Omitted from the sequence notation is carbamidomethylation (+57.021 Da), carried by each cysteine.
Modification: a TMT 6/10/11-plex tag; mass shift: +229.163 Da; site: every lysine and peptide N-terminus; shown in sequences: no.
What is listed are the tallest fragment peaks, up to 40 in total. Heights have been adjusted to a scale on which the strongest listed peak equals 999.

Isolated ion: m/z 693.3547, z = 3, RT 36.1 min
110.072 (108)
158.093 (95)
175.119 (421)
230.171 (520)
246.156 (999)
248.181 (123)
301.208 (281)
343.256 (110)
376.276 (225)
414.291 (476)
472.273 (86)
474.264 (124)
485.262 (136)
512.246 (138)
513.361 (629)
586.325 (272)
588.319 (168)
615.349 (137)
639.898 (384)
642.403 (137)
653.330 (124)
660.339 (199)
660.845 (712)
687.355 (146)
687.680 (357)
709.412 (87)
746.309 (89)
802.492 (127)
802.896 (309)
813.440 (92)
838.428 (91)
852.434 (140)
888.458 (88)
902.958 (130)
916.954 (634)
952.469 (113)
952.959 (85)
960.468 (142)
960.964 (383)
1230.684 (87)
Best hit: NQNINLENNLGEVEAR with a sodium ion in place of a proton (+21.982 Da); the site is not settled
Assignment confidence: tentative, 40%
What each peak is:
110.072 (108) (?)
158.093 (95) (y1-NH3)
175.119 (421) (y1)
230.171 (520) (cleaved tag)
246.156 (999) (y2)
248.181 (123) (?)
301.208 (281) (?)
343.256 (110) (?)
376.276 (225) (?)
414.291 (476) (?)
472.273 (86) (b2)
474.264 (124) (y4)
485.262 (136) (?)
512.246 (138) (?)
513.361 (629) (?)
586.325 (272) (b3)
588.319 (168) (?)
615.349 (137) (?)
639.898 (384) (?)
642.403 (137) (?)
653.330 (124) (?)
660.339 (199) (y6)
660.845 (712) (?)
687.355 (146) (precursor-H2O^3+)
687.680 (357) (precursor-NH3^3+)
709.412 (87) (?)
746.309 (89) (?)
802.492 (127) (?)
802.896 (309) (?)
813.440 (92) (b5)
838.428 (91) (?)
852.434 (140) (?)
888.458 (88) (?)
902.958 (130) (?)
916.954 (634) (?)
952.469 (113) (?)
952.959 (85) (?)
960.468 (142) (?)
960.964 (383) (?)
1230.684 (87) (?)

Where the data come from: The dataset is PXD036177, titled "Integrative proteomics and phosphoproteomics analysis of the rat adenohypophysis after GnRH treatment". Species: Rattus norvegicus. Recorded for this sample: material: adenohypophysis; multiplexed conditions: negative control and GnRH (gonadorelin) treated. Protein cleavage by trypsin. Mass spectrometer Q Exactive HF, fragmentation HCD.